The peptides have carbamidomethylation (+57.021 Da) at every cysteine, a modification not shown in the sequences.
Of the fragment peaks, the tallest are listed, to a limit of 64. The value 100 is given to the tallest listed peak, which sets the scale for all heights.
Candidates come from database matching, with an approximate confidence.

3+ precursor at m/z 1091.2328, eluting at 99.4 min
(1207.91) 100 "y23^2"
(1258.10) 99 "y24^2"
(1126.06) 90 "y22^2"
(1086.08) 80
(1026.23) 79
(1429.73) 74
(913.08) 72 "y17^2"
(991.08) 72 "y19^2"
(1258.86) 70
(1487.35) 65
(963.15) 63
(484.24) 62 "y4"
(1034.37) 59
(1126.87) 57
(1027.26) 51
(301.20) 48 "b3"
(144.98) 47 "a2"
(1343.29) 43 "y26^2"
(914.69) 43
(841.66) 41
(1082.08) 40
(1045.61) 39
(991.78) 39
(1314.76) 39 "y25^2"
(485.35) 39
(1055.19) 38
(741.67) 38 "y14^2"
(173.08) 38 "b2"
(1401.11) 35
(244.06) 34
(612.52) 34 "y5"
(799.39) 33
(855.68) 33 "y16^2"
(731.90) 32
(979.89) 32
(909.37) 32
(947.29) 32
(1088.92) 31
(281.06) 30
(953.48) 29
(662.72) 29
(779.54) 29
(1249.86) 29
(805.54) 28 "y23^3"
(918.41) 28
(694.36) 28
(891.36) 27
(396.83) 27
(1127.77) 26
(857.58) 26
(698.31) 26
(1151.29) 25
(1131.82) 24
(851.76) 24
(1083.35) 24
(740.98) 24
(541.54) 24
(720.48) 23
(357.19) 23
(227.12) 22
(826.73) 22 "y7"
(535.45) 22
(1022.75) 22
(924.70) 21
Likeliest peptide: TAQDGNGLTYAQAGVDIDAGN(deam)ALVETIKPLVR
Assignment confidence: 70%

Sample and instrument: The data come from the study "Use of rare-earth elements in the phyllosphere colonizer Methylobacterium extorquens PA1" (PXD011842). The sample derives from Methylorubrum extorquens PA1. Recorded for this sample: strain: PA1; material: bacterial cells. The protease here was trypsin. The fragmentation method was HCD, and the measurements were made on Orbitrap Fusion. Fragment m/z values are accurate only to about 0.5.